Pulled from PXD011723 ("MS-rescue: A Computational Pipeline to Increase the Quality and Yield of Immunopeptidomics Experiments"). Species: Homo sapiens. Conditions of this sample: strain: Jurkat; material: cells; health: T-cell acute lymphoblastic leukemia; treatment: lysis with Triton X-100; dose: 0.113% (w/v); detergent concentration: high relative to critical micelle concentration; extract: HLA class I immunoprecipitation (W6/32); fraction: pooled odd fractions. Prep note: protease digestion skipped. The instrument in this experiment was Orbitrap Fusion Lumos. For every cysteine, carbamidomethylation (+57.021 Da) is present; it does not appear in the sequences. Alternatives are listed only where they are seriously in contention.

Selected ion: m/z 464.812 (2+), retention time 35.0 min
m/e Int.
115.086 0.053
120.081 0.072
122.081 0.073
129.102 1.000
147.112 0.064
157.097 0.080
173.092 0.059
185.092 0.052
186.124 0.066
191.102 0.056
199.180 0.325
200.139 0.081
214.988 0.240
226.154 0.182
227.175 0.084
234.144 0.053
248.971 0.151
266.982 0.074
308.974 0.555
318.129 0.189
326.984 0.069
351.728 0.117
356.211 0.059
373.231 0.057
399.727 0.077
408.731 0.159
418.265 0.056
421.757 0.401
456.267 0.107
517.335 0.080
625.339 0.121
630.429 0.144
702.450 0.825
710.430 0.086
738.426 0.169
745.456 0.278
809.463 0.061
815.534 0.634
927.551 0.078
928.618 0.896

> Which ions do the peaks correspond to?
147.112 y1+, 234.144 y2+, 418.265 y4+, 517.335 y5+, 702.450 y7+, 351.728 y7++, 815.534 y8+, 227.175 b2+, 129.102 y1-H2O+, 199.180 a2+, 928.618 precursor+

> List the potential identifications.
- LLGKVIASK (confident, 99%)

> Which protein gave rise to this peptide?
Dedicator of cytokinesis protein 2 (DOCK2, Q92608), residues 363 to 371.

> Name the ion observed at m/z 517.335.
At m/z 517.335: y5+, corresponding to the last 5 residues (VIASK), charge 1+.

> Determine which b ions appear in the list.
b2.